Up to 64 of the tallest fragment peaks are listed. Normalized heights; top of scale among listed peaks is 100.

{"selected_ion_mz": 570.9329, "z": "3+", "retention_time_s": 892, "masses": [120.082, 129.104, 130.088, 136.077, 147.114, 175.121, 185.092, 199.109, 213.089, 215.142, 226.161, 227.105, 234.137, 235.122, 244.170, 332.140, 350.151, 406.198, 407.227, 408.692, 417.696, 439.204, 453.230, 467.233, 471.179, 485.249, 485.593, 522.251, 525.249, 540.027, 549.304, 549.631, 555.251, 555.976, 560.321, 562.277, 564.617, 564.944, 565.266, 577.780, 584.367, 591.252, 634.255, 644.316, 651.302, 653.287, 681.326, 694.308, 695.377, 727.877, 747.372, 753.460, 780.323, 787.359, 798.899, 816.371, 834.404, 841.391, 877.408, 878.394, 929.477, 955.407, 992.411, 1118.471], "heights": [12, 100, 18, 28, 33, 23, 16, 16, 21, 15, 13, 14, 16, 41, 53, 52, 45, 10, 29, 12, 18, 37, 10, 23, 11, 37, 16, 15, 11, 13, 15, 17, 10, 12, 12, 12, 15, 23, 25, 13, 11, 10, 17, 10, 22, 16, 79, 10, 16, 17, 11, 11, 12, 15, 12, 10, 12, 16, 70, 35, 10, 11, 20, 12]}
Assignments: 129.104 y1-H2O, 681.326 y12++, 877.408 y7, 244.170 y2, 332.140 b3-H2O, 350.151 b3, 235.122 b2, 439.204 y7++, 147.114 y1, 407.227 y3, 136.077 immonium Y, 651.302 y5, 213.089 internal PD, 992.411 y8, 130.088 y1-NH3, 417.696 b8++, 199.109 internal PE-CO, 185.092 internal PD-CO, 787.359 y14++, 522.251 y4, 227.105 internal PE, 408.692 b8-H2O++, 471.179 internal DPEE, 816.371 b8-H2O, 591.252 b6
Putative IDs:
1) HPDPGSKDPEEDYPK, very strong
Monoisotopic mass: 1709.7533 Da
Mass error: +13.8 ppm
Intensity explained: 57%
Protein match: Set1/Ash2 histone methyltransferase complex subunit ASH2 (ASH2L, Q9UBL3)
Location: 239-253
Species: Homo sapiens
Peptide ends: one end was not made by the enzyme

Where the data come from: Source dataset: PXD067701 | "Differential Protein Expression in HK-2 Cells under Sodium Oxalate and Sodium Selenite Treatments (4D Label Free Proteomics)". Origin (species): Homo sapiens. Experimental condition: strain: HK-2; material: cells; treatment: sodium oxalate. The proteins were cleaved with trypsin. Instrument: Q Exactive, HCD.